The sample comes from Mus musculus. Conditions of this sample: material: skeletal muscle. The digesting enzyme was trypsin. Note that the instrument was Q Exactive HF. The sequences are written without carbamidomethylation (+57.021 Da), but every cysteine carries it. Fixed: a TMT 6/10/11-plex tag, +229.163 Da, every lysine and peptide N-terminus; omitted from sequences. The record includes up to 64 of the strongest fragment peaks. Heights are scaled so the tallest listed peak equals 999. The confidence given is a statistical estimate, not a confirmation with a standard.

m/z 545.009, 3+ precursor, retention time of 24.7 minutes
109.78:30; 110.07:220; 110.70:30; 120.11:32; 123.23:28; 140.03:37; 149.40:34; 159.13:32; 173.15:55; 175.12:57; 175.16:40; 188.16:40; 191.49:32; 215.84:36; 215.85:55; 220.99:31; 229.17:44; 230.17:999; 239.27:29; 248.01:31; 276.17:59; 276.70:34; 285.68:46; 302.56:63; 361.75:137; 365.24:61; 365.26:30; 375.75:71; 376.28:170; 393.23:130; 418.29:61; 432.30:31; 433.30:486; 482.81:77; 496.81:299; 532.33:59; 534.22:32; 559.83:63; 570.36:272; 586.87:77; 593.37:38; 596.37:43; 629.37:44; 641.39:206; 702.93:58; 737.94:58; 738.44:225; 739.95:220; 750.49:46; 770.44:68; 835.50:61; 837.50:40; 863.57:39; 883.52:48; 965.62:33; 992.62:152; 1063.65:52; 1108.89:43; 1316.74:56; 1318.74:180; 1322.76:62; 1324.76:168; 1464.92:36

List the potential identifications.
1) YKIEAHGK | 99%

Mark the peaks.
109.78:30 ?; 110.07:220 immonium H; 110.70:30 ?; 120.11:32 ?; 123.23:28 ?; 140.03:37 ?; 149.40:34 ?; 159.13:32 ?; 173.15:55 ?; 175.12:57 ?; 175.16:40 ?; 188.16:40 ?; 191.49:32 ?; 215.84:36 ?; 215.85:55 ?; 220.99:31 ?; 229.17:44 ?; 230.17:999 cleaved tag; 239.27:29 ?; 248.01:31 ?; 276.17:59 ?; 276.70:34 ?; 285.68:46 y3++; 302.56:63 ?; 361.75:137 ?; 365.24:61 a1; 365.26:30 ?; 375.75:71 b2++; 376.28:170 y1; 393.23:130 b1; 418.29:61 ?; 432.30:31 b3++; 433.30:486 y2; 482.81:77 ?; 496.81:299 b4++; 532.33:59 b5++; 534.22:32 ?; 559.83:63 ?; 570.36:272 y3; 586.87:77 ?; 593.37:38 ?; 596.37:43 ?; 629.37:44 b7++; 641.39:206 y4; 702.93:58 ?; 737.94:58 ?; 738.44:225 ?; 739.95:220 ?; 750.49:46 b2; 770.44:68 y5; 835.50:61 ?; 837.50:40 ?; 863.57:39 b3; 883.52:48 y6; 965.62:33 ?; 992.62:152 b4; 1063.65:52 b5; 1108.89:43 ?; 1316.74:56 ?; 1318.74:180 ?; 1322.76:62 ?; 1324.76:168 ?; 1464.92:36 ?

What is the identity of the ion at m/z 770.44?
Ion y5 is the peak at m/z 770.44: the last 5 residues (EAHGK), charge 1+.